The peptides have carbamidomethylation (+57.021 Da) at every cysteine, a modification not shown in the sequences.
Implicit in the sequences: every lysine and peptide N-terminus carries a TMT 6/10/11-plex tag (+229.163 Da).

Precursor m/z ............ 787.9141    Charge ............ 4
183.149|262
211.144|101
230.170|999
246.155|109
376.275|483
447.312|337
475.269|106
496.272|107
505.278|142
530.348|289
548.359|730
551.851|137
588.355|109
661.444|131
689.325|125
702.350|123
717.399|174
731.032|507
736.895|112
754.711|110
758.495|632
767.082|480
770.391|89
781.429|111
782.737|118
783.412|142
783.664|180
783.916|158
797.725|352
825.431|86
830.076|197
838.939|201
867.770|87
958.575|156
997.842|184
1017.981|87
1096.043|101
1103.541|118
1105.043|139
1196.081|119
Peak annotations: y1 +K = 376.275 | y2 +A = 447.312 | y3 +T = 548.359 | y4 +I = 661.444 | y5 +P = 758.495 | y7 +AE = 958.575 | y11²⁺ = 736.895 | b3 +GST = 475.269 | b4 +I = 588.355 | b5 +E = 717.399 | b10²⁺ = 781.429 | b11²⁺ +D = 838.939 | b15²⁺ = 1096.043 | b15³⁺ = 731.032 | b16³⁺ +A = 754.711 | b17²⁺ +E = 1196.081 | b17³⁺ = 797.725 | b18³⁺ +P = 830.076 | b19³⁺ +I = 867.770 | y3-H2O = 530.348 | parent-H2O⁴⁺ = 783.412 | parent-NH3⁴⁺ = 783.664 | PI-CO internal = 183.149 | PI internal = 211.144 | intact tag = 230.170 | parent-NH3⁴⁺+i = 783.916
Sequence: GSTIETEQKEDRNEDAEPITAK
Estimated confidence: very high, 99%
Lower-ranked matches: none
PTMs: only the fixed ones; Theoretical neutral mass: 3147.6504 Da; Error: -7.3 ppm; Explained intensity: 77%; Backbone bonds with an ion: 12 of 21; Source protein: Protein enabled homolog (Enah, Q03173); Location: 694-715; Species: Mus musculus; Precursor neutral mass: 3147.627 Da

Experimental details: The biological source of the sample is Mus musculus. Experimental condition: material: CD4+ T cell blasts; extract: streptavidin affinity purification; mixed: p110δ-AviTag vs control pull-down, unstimulated vs TCR-stimulated. Cleaved with trypsin. Fragmentation: HCD; instrument: Q Exactive Plus.